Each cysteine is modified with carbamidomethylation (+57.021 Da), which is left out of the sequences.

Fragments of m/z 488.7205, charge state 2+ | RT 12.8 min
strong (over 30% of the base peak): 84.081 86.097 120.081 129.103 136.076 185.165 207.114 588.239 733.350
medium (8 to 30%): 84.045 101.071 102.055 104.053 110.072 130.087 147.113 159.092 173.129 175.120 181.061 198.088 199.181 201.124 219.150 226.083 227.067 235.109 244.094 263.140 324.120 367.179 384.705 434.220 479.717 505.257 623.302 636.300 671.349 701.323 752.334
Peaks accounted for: y6 733.350, immonium Q-NH3 84.045, y1 175.120, y4 505.257, y6++ 367.179, b2-H2O 226.083, parent-H2O++ 479.717, a1 101.071, y5 636.300, b2 244.094, b3-NH3 324.120, y3 434.220, b2-NH3 227.067, immonium M 104.053
Potential peptides:
1. QDPMAMQR (confidence 99%)
Mods: none
Precursor error: -0.2 ppm
Share of listed intensity explained: 29%
Precursor neutral mass: 975.426 Da

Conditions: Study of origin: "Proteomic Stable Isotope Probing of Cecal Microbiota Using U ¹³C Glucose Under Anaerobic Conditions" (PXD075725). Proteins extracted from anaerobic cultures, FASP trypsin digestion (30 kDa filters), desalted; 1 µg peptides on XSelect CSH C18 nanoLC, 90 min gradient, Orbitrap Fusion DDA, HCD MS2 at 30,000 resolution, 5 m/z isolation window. Experimental condition: organism: mouse cecal microbiota; treatment: 100% U-13C glucose labelling; medium: deoxygenated M9 medium with 0.3 g/L sodium thioglycolate; setting: anaerobic incubation. The peptides come from proteins digested with trypsin. The measurements used Orbitrap Fusion Lumos as the mass spectrometer and HCD for fragmentation.